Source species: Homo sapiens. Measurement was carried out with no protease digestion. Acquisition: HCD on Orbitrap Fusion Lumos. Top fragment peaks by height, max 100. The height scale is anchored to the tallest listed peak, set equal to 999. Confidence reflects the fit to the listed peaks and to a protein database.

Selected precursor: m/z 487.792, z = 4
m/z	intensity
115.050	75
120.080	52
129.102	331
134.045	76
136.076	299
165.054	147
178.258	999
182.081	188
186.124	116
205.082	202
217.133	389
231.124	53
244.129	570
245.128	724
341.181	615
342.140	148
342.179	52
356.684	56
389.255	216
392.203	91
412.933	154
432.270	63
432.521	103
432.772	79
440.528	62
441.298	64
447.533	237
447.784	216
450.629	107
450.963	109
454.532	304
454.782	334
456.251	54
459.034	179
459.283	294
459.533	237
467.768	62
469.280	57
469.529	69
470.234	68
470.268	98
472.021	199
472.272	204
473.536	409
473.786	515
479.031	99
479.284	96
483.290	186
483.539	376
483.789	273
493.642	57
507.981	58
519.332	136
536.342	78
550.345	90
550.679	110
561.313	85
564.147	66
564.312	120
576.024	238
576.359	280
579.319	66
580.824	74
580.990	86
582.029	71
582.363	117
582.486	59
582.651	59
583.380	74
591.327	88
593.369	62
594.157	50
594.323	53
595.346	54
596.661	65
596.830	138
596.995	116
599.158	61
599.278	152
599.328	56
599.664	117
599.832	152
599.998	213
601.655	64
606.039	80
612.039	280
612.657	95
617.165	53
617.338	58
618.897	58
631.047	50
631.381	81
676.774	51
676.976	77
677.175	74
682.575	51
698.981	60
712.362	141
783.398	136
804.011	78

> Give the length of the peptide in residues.
It contains 18 residues.

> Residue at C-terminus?
Aspartate (D).

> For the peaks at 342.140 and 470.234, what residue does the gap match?
The residue mass of lysine (K) is 128.095, which matches the gap of 128.094.

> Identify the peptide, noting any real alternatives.
GGGQKVRLLKKALEKHAD (99%)

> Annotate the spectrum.
b(2) = 115.050; y(1) = 134.045; y(2) = 205.082; y(3) = 342.140; y(6)²⁺ = 356.684; b(11)³⁺ = 389.255; y(7)²⁺ = 392.203; b(12)³⁺ = 412.933; b(13)³⁺ = 450.629; b(13)³⁺+i = 450.963; y(8)²⁺ = 456.251; y(16)⁴⁺ = 459.283; y(16)⁴⁺+i = 459.533; y(4) = 470.234; y(17)⁴⁺ = 473.536; y(17)⁴⁺+i = 473.786; precursor-H2O⁴⁺ = 483.290; precursor-NH3⁴⁺ = 483.539; precursor-NH3⁴⁺+i = 483.789; b(14)³⁺ = 493.642; b(10)²⁺ = 519.332; b(15)³⁺ = 536.342; y(14)³⁺ = 550.345; y(14)³⁺+i = 550.679; b(16)³⁺ = 582.029; b(16)³⁺+i = 582.363; b(11)²⁺ = 583.380; y(5) = 599.278; y(16)³⁺ = 612.039; b(12)²⁺ = 618.897; y(17)³⁺ = 631.047; y(17)³⁺+i = 631.381; y(6) = 712.362; y(7) = 783.398; b(15)²⁺ = 804.011